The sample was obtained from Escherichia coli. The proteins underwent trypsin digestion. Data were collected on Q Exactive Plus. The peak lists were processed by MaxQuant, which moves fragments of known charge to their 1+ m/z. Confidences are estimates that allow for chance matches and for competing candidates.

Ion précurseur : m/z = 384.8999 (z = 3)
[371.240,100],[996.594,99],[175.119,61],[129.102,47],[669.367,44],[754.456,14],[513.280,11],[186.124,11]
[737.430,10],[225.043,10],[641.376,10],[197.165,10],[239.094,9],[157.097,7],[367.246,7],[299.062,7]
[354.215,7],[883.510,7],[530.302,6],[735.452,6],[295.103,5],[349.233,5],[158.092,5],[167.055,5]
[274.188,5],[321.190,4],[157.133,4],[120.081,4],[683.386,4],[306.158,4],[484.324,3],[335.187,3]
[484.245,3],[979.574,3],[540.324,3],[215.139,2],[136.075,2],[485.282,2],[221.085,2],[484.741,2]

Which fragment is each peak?
175.119 [y1 +R], 274.188 [y2 +V], 371.240 [y3 +P], 186.124 [y3^2+], 484.324 [y4 +L], 883.510 [y7 +RNE], 996.594 [y8 +L], 157.097 [b2 +GV], 540.324 [b5 +LRN], 669.367 [b6 +E], 335.187 [b6^2+], 158.092 [y1-NH3], 354.215 [y3-NH3], 979.574 [y8-NH3], 129.102 [a2], 641.376 [a6], 513.280 [internal LRNE]

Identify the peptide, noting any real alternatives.
GVLRNELPVR
Posterior probability: 99%